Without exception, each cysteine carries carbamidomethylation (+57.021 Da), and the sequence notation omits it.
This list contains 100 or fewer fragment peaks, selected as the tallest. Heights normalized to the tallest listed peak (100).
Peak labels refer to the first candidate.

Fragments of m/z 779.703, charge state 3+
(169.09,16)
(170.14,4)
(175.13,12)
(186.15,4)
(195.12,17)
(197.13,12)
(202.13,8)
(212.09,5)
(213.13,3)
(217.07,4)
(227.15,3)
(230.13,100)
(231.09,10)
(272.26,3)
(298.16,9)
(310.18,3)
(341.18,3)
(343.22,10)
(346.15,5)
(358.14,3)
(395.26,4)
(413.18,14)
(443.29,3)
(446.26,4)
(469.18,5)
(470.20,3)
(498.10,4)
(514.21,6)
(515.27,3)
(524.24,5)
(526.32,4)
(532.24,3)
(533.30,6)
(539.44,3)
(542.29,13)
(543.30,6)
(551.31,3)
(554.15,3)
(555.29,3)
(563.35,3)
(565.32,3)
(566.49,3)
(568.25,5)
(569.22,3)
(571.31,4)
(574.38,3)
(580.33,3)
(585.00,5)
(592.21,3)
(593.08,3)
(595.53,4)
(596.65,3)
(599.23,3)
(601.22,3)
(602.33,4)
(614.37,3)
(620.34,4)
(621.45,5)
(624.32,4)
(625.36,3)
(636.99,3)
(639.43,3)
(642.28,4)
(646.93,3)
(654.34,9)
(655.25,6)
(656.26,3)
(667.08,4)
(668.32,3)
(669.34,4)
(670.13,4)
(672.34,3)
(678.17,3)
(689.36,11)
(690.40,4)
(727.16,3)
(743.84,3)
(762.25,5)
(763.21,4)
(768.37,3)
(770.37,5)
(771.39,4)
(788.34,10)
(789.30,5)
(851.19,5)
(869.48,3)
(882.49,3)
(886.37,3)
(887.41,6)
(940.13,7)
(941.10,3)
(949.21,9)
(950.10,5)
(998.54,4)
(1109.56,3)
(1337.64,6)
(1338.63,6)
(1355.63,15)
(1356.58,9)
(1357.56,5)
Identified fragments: y4 (446.26) | y5 (533.30) | y6 (620.34) | y8 (886.37) | y11++ (614.37) | b2 (230.13) | b3 (343.22) | b5 (539.44) | y7-H3PO4 (689.36) | y8-H3PO4 (788.34) | y9-H3PO4 (887.41) | y13-H3PO4 (1355.63) | a2 (202.13) | y18-H3PO4++ or y17++ (949.21) | y7-H3PO4 isotope (690.40) | y8-H3PO4 isotope (789.30)
Assignment: TQIPVTDEPENQVVS[Phospho]SSNGKK - 80%; or TQIPVTDEPENQVVSS[Phospho]SNGKK - 15%; or TQIPVTDEPENQVVSSS[Phospho]NGKK - 5%

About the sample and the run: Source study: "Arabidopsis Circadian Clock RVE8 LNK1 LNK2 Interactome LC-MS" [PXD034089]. Sample: Arabidopsis thaliana. The sample: material: seedlings; medium: half-strength Murashige and Skoog agar with 1% sucrose; setting: 12 h light:12 h dark, 22 °C; treatment: YFP-COR27 bait; genotype: 35S::YFP-COR27; time: ZT9. Data were collected on Orbitrap Fusion Lumos. Fragments were measured at unit resolution, so match them within 0.5 m/z.